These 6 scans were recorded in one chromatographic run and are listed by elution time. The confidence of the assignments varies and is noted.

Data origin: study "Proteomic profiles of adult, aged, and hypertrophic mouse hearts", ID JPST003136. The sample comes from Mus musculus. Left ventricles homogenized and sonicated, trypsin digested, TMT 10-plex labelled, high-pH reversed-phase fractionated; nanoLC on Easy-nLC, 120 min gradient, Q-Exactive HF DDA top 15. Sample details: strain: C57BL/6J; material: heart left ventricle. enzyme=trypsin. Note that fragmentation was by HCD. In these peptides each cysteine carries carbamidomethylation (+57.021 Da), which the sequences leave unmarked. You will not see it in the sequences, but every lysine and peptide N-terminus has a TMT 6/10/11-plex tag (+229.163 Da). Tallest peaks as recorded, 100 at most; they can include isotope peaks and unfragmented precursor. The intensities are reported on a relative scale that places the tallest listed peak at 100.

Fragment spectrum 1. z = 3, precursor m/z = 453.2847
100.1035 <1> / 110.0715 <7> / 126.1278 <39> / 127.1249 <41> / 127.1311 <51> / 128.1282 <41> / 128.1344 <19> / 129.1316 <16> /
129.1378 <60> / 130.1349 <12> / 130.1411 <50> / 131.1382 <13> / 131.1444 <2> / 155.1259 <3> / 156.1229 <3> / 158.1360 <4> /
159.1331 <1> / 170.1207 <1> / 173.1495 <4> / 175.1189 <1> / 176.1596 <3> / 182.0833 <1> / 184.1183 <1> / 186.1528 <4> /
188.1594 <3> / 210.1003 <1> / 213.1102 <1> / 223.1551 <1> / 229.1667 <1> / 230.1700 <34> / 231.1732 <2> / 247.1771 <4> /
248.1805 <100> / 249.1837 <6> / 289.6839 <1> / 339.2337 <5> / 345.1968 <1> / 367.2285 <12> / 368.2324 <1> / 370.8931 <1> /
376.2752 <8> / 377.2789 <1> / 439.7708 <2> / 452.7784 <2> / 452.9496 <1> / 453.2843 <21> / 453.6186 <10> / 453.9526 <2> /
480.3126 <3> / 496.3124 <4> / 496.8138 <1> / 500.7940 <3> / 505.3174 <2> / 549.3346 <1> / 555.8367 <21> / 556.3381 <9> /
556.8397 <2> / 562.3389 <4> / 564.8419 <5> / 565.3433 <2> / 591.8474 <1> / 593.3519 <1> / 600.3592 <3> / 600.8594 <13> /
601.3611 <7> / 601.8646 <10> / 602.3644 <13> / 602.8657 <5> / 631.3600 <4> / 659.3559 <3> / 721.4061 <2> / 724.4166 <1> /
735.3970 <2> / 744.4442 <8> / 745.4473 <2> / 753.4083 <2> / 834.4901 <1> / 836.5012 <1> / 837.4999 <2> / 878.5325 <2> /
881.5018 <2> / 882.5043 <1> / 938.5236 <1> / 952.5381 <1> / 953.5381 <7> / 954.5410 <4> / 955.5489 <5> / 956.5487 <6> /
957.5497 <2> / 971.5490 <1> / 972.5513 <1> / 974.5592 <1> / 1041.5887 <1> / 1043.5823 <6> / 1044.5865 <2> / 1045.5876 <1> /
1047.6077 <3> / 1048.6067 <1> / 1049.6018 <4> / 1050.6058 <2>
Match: unassigned
Precursor neutral mass: 1356.832 Da

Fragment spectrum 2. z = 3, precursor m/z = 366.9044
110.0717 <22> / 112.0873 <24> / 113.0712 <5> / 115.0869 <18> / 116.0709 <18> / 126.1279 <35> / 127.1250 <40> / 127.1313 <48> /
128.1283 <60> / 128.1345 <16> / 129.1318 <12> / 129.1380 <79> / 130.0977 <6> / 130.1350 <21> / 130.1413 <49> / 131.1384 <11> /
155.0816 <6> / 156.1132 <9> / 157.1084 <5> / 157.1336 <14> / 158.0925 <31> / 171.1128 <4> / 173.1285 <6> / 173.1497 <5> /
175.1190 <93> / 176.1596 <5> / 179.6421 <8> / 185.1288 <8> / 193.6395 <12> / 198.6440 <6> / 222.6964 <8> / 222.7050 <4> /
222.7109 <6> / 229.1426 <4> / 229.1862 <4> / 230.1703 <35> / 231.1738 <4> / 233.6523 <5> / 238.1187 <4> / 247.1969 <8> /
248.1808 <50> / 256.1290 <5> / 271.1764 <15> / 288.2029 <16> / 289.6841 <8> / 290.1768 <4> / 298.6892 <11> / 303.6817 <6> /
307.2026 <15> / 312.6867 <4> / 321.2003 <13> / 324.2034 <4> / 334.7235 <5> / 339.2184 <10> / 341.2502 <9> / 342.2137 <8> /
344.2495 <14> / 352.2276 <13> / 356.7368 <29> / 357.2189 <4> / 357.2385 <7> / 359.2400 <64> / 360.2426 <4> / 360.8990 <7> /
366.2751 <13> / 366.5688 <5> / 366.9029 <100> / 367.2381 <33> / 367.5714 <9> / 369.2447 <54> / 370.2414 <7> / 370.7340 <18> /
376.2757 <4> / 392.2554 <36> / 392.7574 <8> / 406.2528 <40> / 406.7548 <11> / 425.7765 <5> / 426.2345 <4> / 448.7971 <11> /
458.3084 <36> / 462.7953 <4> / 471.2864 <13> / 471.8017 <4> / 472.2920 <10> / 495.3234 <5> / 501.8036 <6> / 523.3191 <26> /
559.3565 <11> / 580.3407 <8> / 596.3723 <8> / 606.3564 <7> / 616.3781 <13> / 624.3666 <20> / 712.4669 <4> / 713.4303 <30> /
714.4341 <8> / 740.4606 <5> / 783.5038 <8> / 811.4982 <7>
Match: unassigned
Precursor neutral mass: 1097.691 Da

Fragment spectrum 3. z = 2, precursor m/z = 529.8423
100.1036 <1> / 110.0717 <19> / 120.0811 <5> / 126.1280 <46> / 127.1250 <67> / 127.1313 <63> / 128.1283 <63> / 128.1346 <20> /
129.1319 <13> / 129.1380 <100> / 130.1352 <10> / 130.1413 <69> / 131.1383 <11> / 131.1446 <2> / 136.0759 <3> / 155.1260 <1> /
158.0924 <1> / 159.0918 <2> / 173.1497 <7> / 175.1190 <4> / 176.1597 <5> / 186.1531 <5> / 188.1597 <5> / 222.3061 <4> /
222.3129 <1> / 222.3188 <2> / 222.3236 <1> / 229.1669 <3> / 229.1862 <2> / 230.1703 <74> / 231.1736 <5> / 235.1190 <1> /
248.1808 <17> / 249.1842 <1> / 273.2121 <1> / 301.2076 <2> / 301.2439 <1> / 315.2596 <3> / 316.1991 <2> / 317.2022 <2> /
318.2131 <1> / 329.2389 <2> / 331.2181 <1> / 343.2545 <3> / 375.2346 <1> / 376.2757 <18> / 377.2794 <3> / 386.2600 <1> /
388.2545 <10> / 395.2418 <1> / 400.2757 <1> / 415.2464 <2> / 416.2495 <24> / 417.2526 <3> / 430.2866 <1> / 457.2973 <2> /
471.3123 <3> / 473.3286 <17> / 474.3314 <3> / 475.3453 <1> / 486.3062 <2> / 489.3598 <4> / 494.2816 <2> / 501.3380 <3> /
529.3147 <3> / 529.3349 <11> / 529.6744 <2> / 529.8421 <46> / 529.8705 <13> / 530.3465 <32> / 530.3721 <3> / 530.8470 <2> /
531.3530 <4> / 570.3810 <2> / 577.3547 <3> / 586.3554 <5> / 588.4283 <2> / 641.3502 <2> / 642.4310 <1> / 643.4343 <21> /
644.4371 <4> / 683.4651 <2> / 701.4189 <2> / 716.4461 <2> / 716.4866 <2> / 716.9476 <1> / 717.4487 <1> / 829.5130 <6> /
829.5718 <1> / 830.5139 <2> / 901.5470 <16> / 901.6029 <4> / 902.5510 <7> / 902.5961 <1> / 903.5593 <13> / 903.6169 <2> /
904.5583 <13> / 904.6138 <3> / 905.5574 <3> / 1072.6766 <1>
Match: not identified
Precursor neutral mass: 1057.670 Da

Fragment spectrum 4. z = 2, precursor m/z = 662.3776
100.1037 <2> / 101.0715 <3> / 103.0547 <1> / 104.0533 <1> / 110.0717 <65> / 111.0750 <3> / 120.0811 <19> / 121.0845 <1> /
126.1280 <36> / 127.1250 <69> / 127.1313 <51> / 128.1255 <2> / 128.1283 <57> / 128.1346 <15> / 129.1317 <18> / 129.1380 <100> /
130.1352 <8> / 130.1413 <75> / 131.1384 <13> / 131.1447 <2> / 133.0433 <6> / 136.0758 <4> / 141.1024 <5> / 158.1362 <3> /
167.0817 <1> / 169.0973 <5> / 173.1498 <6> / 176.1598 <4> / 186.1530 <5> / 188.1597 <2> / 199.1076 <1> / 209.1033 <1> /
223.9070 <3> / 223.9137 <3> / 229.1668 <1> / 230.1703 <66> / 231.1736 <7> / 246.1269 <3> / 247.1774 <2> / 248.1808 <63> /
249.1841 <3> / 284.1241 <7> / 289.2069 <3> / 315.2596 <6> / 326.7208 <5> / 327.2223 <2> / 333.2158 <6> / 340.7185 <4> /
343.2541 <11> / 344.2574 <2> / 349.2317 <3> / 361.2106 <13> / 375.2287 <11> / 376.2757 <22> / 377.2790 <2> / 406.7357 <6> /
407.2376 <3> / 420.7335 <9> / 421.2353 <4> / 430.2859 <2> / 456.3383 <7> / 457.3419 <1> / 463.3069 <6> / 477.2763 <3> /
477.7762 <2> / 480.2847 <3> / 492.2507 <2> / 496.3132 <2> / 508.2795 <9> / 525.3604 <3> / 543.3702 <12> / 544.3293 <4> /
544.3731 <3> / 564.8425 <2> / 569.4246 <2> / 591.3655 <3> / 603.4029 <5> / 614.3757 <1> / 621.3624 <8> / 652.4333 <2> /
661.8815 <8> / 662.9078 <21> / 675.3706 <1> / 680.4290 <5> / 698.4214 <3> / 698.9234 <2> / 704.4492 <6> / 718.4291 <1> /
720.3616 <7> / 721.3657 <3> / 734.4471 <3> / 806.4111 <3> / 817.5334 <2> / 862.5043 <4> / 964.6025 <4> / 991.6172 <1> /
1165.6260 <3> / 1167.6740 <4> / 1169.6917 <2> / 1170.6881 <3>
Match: no confident match
Precursor neutral mass: 1322.741 Da
Some peaks fit a peptide that may have been co-isolated: MFILQSK/2 at m/z 662.91, with 376.2757: y1, 463.3069: y2, 508.2795: b2, 591.3655: y3, 621.3624: b3, 704.4492: y4, 734.4471: b4, 817.5334: y5, 862.5043: b5, 964.6025: y6

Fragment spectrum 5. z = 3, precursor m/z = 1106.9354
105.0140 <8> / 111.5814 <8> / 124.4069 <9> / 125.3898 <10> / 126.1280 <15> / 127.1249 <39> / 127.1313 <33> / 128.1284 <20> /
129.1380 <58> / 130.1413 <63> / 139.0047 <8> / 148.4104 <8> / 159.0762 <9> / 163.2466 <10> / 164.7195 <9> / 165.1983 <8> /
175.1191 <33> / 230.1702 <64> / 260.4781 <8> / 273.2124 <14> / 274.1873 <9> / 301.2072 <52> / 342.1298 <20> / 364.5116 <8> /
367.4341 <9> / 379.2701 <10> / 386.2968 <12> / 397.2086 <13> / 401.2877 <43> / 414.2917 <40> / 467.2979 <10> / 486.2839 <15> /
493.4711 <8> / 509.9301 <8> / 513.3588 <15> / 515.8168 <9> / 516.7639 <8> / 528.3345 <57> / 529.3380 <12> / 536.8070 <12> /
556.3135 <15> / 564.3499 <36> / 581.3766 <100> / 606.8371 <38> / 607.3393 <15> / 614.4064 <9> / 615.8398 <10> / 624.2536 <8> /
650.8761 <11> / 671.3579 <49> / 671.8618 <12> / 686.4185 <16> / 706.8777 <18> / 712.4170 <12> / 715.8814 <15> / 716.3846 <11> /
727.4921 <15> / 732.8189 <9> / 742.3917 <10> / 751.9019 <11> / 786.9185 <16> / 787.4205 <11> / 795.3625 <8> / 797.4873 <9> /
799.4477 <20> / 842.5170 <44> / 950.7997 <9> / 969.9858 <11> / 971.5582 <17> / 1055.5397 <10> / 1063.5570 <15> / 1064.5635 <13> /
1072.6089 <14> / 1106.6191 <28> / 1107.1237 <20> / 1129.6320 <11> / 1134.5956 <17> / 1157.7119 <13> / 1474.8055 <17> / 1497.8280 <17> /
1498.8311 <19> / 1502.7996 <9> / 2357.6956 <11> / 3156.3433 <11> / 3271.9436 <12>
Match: no confident match
Precursor neutral mass: 3317.784 Da

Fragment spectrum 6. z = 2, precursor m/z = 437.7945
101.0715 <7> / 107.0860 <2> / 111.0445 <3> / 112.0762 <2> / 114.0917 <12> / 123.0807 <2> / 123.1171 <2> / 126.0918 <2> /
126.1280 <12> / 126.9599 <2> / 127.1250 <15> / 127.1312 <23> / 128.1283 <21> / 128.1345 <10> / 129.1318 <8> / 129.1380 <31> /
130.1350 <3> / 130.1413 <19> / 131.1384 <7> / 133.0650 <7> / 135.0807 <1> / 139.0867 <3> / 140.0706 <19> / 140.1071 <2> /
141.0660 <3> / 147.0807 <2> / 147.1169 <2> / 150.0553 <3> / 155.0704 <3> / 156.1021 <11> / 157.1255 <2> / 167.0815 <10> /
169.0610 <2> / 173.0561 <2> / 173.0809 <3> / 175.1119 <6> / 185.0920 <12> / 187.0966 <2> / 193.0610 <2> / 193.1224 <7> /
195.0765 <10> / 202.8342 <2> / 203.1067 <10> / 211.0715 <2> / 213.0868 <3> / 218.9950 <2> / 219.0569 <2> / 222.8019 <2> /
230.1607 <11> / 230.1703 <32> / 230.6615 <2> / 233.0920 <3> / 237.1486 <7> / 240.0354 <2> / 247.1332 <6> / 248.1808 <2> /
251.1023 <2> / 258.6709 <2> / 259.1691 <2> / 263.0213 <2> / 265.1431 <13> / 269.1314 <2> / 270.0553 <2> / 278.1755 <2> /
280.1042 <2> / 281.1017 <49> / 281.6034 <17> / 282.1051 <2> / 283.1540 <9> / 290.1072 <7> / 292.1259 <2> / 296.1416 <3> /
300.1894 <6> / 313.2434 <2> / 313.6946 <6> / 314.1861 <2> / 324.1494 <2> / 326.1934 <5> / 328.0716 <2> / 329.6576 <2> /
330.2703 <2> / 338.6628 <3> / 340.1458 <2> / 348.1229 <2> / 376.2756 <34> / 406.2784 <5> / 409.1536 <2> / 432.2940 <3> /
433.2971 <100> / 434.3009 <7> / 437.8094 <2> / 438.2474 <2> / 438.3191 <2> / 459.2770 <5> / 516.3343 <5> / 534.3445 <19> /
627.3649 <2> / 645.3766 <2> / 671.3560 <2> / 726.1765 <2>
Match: no peptide assigned
Precursor neutral mass: 873.574 Da